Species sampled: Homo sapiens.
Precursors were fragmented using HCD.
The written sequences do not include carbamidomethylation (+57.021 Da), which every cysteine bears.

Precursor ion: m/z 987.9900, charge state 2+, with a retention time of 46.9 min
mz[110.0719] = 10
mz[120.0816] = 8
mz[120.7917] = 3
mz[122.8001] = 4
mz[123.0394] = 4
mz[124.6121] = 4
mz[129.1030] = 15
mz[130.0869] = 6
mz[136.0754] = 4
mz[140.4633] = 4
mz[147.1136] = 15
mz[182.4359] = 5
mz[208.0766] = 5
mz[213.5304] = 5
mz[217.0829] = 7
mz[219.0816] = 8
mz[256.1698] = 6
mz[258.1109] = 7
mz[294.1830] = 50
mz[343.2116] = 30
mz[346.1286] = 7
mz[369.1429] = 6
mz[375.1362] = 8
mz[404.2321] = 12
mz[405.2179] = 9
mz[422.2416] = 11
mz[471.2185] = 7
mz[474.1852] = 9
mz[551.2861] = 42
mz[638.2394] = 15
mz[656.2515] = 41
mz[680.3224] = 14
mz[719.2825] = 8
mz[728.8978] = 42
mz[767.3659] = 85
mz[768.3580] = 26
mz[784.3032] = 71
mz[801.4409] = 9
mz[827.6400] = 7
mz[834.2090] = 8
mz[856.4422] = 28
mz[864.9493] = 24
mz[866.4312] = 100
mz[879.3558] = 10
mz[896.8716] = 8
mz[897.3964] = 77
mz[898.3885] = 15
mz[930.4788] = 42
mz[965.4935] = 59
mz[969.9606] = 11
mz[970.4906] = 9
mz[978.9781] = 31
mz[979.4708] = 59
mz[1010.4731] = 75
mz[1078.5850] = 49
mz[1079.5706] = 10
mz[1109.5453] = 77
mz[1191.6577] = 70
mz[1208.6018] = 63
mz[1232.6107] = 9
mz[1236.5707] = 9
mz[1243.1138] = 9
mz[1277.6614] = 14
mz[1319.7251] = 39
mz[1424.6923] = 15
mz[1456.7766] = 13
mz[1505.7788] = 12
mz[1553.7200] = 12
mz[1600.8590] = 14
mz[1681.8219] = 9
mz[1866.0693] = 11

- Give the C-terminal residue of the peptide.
  The residue is lysine (K).

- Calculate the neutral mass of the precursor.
  (m/z − 1.00728) × 2 = 1973.965 Da.

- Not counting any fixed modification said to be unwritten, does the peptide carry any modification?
  The answer is no.

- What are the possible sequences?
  {"DMQGSHQLLVVSEEQFK": "99%"}

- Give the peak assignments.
  y7: 866.4312
y6: 767.3659
b8: 897.3964
b10: 1109.5453
b9: 1010.4731
b7: 784.3032
y10: 1191.6577
b11: 1208.6018
y8: 965.4935
parent-NH3++: 979.4708
y2: 294.1830
y9: 1078.5850
y4: 551.2861
y12++: 728.8978
y16++: 930.4788
b6: 656.2515
y11: 1319.7251
parent-H2O++: 978.9781
y15-NH3++: 856.4422
b14-H2O++: 768.3580
y15++: 864.9493
y1-H2O: 129.1030
b13: 1424.6923
y1: 147.1136
b6-H2O: 638.2394
b12-H2O: 1277.6614
y5: 680.3224
y14: 1600.8590
y12: 1456.7766
b14: 1553.7200
y3-H2O: 404.2321
y3: 422.2416
immonium H: 110.0719
internal SEEQ: 474.1852
b15: 1681.8219
y3-NH3: 405.2179
a2: 219.0816
immonium F: 120.0816
b3: 375.1362
internal SEE: 346.1286
internal SE: 217.0829
internal EQ: 258.1109
y1-NH3: 130.0869

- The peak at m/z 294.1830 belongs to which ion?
  The identity of the m/z 294.1830 peak is y2: the last 2 residues (FK), charge 1+.

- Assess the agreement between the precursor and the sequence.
  A theoretical m/z of 987.9831 puts the error at +7.0 ppm.